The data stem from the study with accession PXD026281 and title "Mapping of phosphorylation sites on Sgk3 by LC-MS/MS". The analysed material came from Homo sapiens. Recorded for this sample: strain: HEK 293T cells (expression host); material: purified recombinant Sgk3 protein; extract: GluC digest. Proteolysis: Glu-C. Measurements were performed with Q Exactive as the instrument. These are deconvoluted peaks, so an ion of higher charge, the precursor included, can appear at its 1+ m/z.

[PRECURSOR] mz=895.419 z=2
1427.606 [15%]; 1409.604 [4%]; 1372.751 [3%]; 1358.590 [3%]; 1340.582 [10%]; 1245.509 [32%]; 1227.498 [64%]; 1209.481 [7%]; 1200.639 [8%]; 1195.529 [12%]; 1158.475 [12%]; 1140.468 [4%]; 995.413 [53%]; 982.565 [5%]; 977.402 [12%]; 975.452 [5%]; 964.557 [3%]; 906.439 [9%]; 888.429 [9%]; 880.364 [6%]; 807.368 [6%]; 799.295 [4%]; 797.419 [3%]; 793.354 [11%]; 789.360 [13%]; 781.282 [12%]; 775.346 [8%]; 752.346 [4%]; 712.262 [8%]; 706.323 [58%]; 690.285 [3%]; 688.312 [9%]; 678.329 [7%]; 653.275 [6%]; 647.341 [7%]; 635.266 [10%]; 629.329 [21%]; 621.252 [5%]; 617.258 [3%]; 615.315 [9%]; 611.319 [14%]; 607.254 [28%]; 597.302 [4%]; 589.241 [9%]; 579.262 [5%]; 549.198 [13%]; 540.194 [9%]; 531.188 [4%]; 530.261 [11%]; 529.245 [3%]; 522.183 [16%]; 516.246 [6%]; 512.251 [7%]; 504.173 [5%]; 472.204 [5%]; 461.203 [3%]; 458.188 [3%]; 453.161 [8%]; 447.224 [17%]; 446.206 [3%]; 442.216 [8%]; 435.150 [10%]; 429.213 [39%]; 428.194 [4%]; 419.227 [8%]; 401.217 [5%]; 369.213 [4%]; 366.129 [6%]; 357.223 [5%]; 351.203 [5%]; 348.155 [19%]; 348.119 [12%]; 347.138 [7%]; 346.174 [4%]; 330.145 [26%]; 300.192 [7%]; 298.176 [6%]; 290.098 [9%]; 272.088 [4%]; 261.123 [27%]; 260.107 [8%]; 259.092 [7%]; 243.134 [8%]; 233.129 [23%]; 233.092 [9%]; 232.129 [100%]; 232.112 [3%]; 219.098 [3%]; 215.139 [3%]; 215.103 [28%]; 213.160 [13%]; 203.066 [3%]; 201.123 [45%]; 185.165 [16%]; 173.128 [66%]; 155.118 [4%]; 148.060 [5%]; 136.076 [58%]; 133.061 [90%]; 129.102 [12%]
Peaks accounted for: 133.06 -> y1 | 232.13 -> y2 | 201.12 -> b2 | 298.18 -> b3 | 647.34 -> b6 | 807.37 -> b7 | 906.44 -> b8 | 1195.53 -> b11 | 1358.59 -> b12 | 215.10 -> y2-17 | 530.26 -> b5-18 | 629.33 -> b6-18 | 789.36 -> b7-18 | 888.43 -> b8-18 | 975.45 -> b9-18 | 1340.58 -> b12-18 | 1427.61 -> b13-18 | 173.13 -> a2 | 272.09 -> int SSD-18 | 290.10 -> int SSD | 300.19 -> int SIV | 330.15 -> int PYS-18 | 347.14 -> int SVC(cam) | 348.12 -> int SDY-18 | 348.16 -> int PYS | 366.13 -> int SDY | 446.21 -> int SVC(cam)V | 447.22 -> int VPYS | 453.16 -> int SSDY | 607.25 -> int PYSVC(cam) | 706.32 -> int PYSVC(cam)V | 136.08 -> immonium Y
Leading candidate: TVPYSVC(cam)VSSDYSIVN
Match confidence: almost certain
Close rivals: none close
Mods: carbamidomethylation on C7
Elemental formula: C78H120N18O28S
Calculated mass: 1788.8240 Da
Bonds covered: 9 of 15
From protein: Serine/threonine-protein kinase Sgk3 (SGK3, Q96BR1)
Position in protein: 457-472
Observed mass: 1788.823 Da
Cleavage: one end was not made by the enzyme
Order taken from the database: T1-V2, Y4-V6, S9-D11, S13-I14